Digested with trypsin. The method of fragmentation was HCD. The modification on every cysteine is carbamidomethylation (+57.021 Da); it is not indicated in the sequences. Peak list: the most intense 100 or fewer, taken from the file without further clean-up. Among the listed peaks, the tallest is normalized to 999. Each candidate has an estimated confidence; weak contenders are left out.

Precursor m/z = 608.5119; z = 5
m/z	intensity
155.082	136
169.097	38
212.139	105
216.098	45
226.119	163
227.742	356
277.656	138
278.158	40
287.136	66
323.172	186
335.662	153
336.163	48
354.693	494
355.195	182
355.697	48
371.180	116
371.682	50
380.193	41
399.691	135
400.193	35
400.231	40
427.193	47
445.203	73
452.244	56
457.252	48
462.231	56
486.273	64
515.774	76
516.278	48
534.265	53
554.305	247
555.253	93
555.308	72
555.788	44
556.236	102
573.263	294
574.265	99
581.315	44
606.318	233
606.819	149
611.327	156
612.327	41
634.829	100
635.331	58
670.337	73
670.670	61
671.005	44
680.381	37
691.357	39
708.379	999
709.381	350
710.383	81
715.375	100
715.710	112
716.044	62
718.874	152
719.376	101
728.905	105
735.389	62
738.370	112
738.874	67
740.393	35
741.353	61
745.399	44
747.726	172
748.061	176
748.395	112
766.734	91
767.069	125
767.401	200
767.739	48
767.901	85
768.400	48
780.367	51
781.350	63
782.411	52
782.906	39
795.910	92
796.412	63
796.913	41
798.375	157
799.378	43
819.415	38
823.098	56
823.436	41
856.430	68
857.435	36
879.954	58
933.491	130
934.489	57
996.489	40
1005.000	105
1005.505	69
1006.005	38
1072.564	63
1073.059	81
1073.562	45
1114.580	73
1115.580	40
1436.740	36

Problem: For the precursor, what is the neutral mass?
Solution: Mass (neutral) 3037.523 Da, computed as (m/z − 1.00728) × 5.

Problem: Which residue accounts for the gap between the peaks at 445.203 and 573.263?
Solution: The residue mass of glutamine (Q) is 128.059, which matches the gap of 128.060.

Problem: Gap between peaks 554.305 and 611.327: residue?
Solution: The spacing comes out at 57.022. That corresponds to glycine (G), residue mass 57.021.

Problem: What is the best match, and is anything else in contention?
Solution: QTSQQPAGPPAQQRPPPQGGPPQPGPGPQR, 0.99

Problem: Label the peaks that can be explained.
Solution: 155.082 (internal GP) | 169.097 (internal PA) | 216.098 (internal SQ) | 226.119 (internal QP) | 277.656 (y5++) | 278.158 (y5++ iso1) | 323.172 (internal PPQ) | 354.693 (y7++) | 355.195 (y7++ iso1) | 355.697 (y7++ iso2) | 380.193 (internal PPQG) | 400.231 (y3+) | 427.193 (b4-H2O+) | 445.203 (b4+) | 457.252 (y4+) | 515.774 (y10++) | 516.278 (y10++ iso1) | 534.265 (internal PPPQGG) | 554.305 (y5+) | 555.253 (b5-H2O+) | 555.308 (y5+ iso1) | 556.236 (b5-NH3+) | 573.263 (b5+) | 574.265 (b5+ iso1) | 581.315 (internal PAQQR) | 611.327 (y6+) | 612.327 (y6+ iso1) | 691.357 (y7-NH3+) | 708.379 (y7+) | 709.381 (y7+ iso1) | 710.383 (y7+ iso2) | 715.375 (y21+++) | 715.710 (y21+++ iso1) | 716.044 (y21+++ iso2) | 738.370 (b14++) | 738.874 (b14++ iso1) | 741.353 (b7+) | 747.726 (y22+++) | 748.061 (y22+++ iso1) | 748.395 (y22+++ iso2) | 766.734 (y23+++) | 767.069 (y23+++ iso1) | 767.401 (y23+++ iso2) | 767.739 (y23+++ iso3) | 780.367 (b8-H2O+) | 781.350 (b8-NH3+) | 782.411 (y16++) | 782.906 (y16++ iso1) | 798.375 (b8+) | 799.378 (b8+ iso1) | 819.415 (y8-NH3+) | 933.491 (y9+) | 934.489 (y9+ iso1) | 996.489 (b20-NH3++) | 1005.000 (b20++) | 1005.505 (b20++ iso1) | 1006.005 (b20++ iso2) | 1072.564 (y21++) | 1073.059 (y21++ iso1) | 1073.562 (y21++ iso2)

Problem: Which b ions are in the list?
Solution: b4, b5, b7, b8, b14 and b20.

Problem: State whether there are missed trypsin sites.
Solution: Zero missed sites.

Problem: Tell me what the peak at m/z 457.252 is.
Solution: m/z 457.252 is identified as y4+, representing the last 4 residues (GPQR), charge 1+.